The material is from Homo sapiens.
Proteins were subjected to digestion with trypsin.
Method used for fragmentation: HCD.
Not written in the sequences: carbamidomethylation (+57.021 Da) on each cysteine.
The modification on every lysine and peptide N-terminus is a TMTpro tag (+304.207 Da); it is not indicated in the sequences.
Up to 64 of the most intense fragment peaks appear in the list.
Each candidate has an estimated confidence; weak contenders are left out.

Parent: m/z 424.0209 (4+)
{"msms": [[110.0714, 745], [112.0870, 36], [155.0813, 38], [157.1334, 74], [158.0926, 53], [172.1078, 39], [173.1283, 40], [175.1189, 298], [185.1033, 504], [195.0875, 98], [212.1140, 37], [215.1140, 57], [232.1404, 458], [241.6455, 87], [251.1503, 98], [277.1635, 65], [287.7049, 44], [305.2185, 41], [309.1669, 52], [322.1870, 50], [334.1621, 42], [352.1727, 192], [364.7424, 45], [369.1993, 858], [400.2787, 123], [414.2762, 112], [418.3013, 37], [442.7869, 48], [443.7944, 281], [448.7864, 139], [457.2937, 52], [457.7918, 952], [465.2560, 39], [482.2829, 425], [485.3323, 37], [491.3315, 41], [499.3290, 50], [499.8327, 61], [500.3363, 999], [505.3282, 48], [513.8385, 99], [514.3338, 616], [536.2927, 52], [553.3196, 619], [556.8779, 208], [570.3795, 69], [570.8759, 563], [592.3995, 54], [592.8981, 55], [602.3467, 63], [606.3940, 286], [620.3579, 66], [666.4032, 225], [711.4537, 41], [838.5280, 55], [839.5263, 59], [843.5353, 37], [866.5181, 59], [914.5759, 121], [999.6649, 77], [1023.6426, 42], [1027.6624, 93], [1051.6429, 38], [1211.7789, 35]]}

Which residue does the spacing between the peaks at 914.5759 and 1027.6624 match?
The difference is 113.0865, which corresponds to leucine or isoleucine (L/I), residue mass 113.0841.

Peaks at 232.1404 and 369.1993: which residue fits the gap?
With a residue mass of 137.0589, histidine (H) matches the gap of 137.0589.

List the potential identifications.
1. LRPGVSILALHGR 99%

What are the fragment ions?
m/z 110.0714: immonium H
m/z 112.0870: immonium R-NH3
m/z 155.0813: internal PG
m/z 158.0926: y1-NH3
m/z 175.1189: y1
m/z 185.1033: y3²⁺
m/z 195.0875: internal HG
m/z 215.1140: y2-NH3
m/z 232.1404: y2
m/z 241.6455: y4²⁺
m/z 251.1503: internal LH
m/z 277.1635: y5²⁺
m/z 287.7049: b2²⁺
m/z 322.1870: internal ALH
m/z 352.1727: y3-NH3
m/z 364.7424: b4²⁺
m/z 369.1993: y3
m/z 414.2762: b5²⁺
m/z 418.3013: b1
m/z 448.7864: b6-H2O²⁺
m/z 457.7918: b6²⁺
m/z 465.2560: y4-NH3
m/z 482.2829: y4
m/z 505.3282: b7-H2O²⁺
m/z 514.3338: b7²⁺
m/z 536.2927: y5-NH3
m/z 553.3196: y5
m/z 570.8759: b8²⁺
m/z 606.3940: b9²⁺
m/z 666.4032: y6
m/z 711.4537: b4-NH3
m/z 866.5181: y8
m/z 914.5759: b6
m/z 999.6649: a7
m/z 1027.6624: b7
m/z 1211.7789: b9